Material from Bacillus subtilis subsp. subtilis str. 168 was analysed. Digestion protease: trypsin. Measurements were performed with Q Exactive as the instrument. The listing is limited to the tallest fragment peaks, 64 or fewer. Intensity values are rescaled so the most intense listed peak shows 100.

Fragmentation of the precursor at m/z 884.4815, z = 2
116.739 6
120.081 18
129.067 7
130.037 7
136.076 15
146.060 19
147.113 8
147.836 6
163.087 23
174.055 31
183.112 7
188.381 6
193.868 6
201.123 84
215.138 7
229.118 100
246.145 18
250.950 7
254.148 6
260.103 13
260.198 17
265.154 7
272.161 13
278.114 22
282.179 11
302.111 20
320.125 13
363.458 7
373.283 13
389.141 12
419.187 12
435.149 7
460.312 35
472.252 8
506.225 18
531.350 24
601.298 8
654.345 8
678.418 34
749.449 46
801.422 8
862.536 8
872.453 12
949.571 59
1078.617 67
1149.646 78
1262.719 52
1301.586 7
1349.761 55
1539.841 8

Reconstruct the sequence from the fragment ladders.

Precursor m/z 884.4815 at 2+ works out to 1766.948 Da neutral mass.

y series from the C-terminal end, starting value H2O + H+ (19.018):
y1 147.113: +128.095 = K
y2 260.198: +113.085 = L/I
y3 373.283: +113.085 = L/I
y4 460.312: +87.029 = S
y5 531.350: +71.038 = A
y6 678.418: +147.068 = F
y7 749.449: +71.031 = A
y8 862.536: +113.087 = L/I
y9 949.571: +87.035 = S
y10 1078.617: +129.046 = E
y11 1149.646: +71.029 = A
y12 1262.719: +113.073 = L/I
y13 1349.761: +87.042 = S
y14 1539.841: +190.080 = W(+3.99)
MH+ minus the last y ion: 228.11 = maybe D + L/I, or E + V; order not shown

Here is the b series, read from the N-terminus and starting from a proton (1.007):
b2 229.118: +228.111 = maybe D + L/I, or E + V, or M + P; order not shown
b3 419.187: +190.069 = W(+3.99)
b4 506.225: +87.038 = S

Together the steps give <228.111>W[Trp->Kynurenin]SLAESLAFASLLK, with each open stretch written as its mass. L stands for leucine or isoleucine, which have the same mass.

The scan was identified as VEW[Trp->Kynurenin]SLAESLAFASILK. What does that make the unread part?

The gap of 228.111 is VE, calculated 228.111.
The peptide's calculated mass is 1766.945 Da.

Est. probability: 0.90
Matched peaks: 147.113 y1; 260.198 y2; 373.283 y3; 460.312 y4; 531.350 y5; 678.418 y6; 749.449 y7; 862.536 y8; 949.571 y9; 1078.617 y10; 1149.646 y11; 1262.719 y12; 1349.761 y13; 1539.841 y14; 229.118 b2; 419.187 b3; 506.225 b4; 601.298 b5-H2O; 201.123 a2; 254.148 int. SLA-H2O; 260.103 int. W[Trp->Kynurenin]S-H2O; 272.161 int. SLA; 278.114 int. W[Trp->Kynurenin]S; 302.111 int. EW[Trp->Kynurenin]-H2O; 320.125 int. EW[Trp->Kynurenin]; 120.081 imm F